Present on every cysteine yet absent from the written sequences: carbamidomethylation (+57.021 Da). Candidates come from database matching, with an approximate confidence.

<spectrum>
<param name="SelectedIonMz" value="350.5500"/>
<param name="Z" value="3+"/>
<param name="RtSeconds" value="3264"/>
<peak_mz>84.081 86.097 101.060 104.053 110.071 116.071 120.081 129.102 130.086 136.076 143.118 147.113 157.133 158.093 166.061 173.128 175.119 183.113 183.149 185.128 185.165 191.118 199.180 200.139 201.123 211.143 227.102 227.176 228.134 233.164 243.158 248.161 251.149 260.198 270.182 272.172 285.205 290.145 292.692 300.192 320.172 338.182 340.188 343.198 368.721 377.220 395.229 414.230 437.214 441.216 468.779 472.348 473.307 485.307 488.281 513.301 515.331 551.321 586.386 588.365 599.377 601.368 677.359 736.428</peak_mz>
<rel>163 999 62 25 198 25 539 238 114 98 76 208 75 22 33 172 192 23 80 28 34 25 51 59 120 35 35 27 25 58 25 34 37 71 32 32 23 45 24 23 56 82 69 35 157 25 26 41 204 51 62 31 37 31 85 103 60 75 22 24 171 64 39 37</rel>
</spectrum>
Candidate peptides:
1. LSIHPEIIK, probability 99%
Elemental formula: C49H84N12O13
Backbone bonds with an ion: 7 of 8
Residues whose order the peaks leave open: P5-E6
Ion assignments: 84.081 = Imm-K-NH3; 86.097 = Imm-L/I; 110.071 = Imm-H; 129.102 = y1-H2O; 130.086 = y1-NH3; 147.113 = y1; 173.128 = a2; 183.113 = b2-H2O; 199.180 = int. II-CO; 201.123 = b2; 227.102 = int. PE; 227.176 = int. II; 251.149 = int. IH; 260.198 = y2; 300.192 = y5²⁺; 320.172 = int. SIH-H2O; 338.182 = int. SIH; 340.188 = int. PEI; 368.721 = y6²⁺; 468.779 = y8²⁺; 599.377 = y5; 677.359 = b6; 736.428 = y6

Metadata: Proteins were cut into peptides with trypsin.